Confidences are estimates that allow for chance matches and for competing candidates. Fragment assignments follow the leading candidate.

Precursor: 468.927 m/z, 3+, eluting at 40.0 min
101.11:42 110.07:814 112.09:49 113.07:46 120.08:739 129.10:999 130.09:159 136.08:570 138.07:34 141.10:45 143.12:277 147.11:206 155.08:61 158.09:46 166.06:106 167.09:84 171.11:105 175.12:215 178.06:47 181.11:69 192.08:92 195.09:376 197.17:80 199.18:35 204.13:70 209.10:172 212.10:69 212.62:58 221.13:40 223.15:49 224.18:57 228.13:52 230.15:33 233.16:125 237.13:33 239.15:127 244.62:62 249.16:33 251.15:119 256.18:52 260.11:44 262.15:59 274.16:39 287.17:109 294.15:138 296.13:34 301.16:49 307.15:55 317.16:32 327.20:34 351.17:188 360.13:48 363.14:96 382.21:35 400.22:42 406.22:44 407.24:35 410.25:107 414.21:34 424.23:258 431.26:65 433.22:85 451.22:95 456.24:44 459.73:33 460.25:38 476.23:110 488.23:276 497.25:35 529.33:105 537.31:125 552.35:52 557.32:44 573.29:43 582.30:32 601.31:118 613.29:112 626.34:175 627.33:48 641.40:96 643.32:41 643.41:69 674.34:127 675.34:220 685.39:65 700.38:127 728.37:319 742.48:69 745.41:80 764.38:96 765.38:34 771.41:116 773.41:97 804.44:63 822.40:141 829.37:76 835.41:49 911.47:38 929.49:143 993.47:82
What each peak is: 101.11 a1, 110.07 imm(H), 129.10 y1-H2O, 130.09 y1-NH3, 136.08 imm(Y), 141.10 b3-H2O^2+, 147.11 y1, 212.62 y4-CH4SO^2+, 224.18 b2-H2O, 228.13 internal-GLG, 230.15 y2-CH4SO, 244.62 y4^2+, 287.17 y3-CH4SO, 294.15 y2, 301.16 y5^2+, 351.17 y3, 414.21 internal-YIH, 424.23 y4-CH4SO, 459.73 y8-H2O^2+, 488.23 y4, 497.25 y9^2+, 537.31 y5-CH4SO, 552.35 b6-H2O, 573.29 y11-H2O^2+, 582.30 y11^2+, 601.31 y5, 641.40 b7, 700.38 y6-CH4SO, 764.38 y6, 771.41 y7-CH4SO, 835.41 y7, 929.49 y9-CH4SO, 993.47 y9
Proposed sequence: KLGLGTAYIHGM[Oxidation]K, probability 99%
Modifications: oxidation on M12 | Bonds covered: 9 of 12 | Protein: Dolichol-phosphate mannosyltransferase subunit 1 (DPM1, O60762) | Precursor neutral mass: 1403.759 Da | Order not fixed by the main ion series: K1-L2, G3-L4, G5-T6

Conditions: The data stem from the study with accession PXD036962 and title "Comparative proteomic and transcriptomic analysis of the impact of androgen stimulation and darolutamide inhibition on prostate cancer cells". This one is from Homo sapiens. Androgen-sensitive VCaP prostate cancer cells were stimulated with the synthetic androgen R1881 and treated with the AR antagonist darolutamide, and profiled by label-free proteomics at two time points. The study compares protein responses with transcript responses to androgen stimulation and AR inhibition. Digestion enzyme: trypsin. Spectra were acquired by HCD fragmentation; the instrument was Q Exactive Plus.